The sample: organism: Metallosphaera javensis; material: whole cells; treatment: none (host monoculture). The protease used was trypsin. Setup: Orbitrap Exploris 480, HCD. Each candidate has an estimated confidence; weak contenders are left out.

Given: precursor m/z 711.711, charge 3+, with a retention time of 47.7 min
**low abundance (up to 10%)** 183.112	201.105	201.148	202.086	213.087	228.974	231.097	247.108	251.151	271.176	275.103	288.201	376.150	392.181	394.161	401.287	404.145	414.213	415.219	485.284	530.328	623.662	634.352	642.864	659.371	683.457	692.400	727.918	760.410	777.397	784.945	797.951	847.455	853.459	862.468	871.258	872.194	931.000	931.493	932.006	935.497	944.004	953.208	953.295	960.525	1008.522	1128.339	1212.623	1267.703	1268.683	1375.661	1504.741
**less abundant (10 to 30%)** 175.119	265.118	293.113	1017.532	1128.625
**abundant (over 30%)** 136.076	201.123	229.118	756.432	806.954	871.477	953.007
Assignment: VEYETGAVRPALSTEEIIR
Estimated confidence: confident, 99%
Mods: none; Bond coverage: 16 of 18; Precursor neutral mass: 2132.111 Da; Residues the ladder does not order: P10-A11, S13-T14
Interpreted peaks: 175.119: y1, 288.201: y2, 401.287: y3, 201.148: y3++, 530.328: y4, 659.371: y5, 847.455: y7, 960.525: y8, 1128.625: y10, 642.864: y11++, 692.400: y12++, 727.918: y13++, 756.432: y14++, 806.954: y15++, 871.477: y16++, 953.007: y17++, 1017.532: y18++, 229.118: b2, 392.181: b3, 271.176: y2-NH3, 415.219: y7-H2O++, 1267.703: y11-NH3, 634.352: y11-NH3++, 797.951: y15-H2O++, 862.468: y16-H2O++, 944.004: y17-H2O++, 1008.522: y18-H2O++, 201.123: a2, 213.087: ET-H2O internal, 231.097: ET internal, 265.118: EY-CO internal, 275.103: EY-H2O internal, 293.113: EY internal, 376.150: YET-H2O internal, 394.161: YET internal, 136.076: immonium Y